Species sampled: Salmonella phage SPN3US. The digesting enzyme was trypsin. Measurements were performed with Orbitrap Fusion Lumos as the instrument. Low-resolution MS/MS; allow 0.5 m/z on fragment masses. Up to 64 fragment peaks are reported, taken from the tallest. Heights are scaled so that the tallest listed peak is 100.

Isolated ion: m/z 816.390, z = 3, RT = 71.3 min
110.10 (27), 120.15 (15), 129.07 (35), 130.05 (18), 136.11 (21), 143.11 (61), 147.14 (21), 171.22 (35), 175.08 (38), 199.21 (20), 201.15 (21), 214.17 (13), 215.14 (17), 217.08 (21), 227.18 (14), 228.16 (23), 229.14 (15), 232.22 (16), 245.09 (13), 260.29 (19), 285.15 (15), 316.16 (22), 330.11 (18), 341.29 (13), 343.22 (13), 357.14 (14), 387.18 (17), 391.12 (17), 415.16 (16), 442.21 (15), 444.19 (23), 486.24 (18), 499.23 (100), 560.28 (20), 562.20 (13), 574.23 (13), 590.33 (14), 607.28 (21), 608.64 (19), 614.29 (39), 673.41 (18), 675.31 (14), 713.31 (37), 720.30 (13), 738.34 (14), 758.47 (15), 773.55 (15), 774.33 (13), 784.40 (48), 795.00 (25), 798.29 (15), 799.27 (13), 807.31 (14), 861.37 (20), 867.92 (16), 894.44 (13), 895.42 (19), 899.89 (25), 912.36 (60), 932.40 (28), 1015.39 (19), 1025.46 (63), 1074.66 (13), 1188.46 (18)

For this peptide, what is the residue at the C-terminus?
R, arginine.

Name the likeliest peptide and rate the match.
AVEDAVKEM(ox)LEHM(ox)ASTLAQGER
ID confidence: 98%

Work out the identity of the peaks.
{"143.11": "a2", "175.08": "y1", "713.31": "b7", "171.22": "b2", "932.40": "y9", "110.10": "H immonium", "607.28": "b11-H2O++", "560.28": "y5", "861.37": "y8", "608.64": "y11++", "673.41": "y6 or y12++", "1188.46": "y21++", "486.24": "b5", "387.18": "a4", "867.92": "y15++", "415.16": "b4", "758.47": "b13++ or b21+++", "357.14": "b7++", "1074.66": "y19++", "774.33": "y7", "245.09": "y4++"}

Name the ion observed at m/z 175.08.
At m/z 175.08 the ion is y1, which denotes the last residue (R), charge 1+.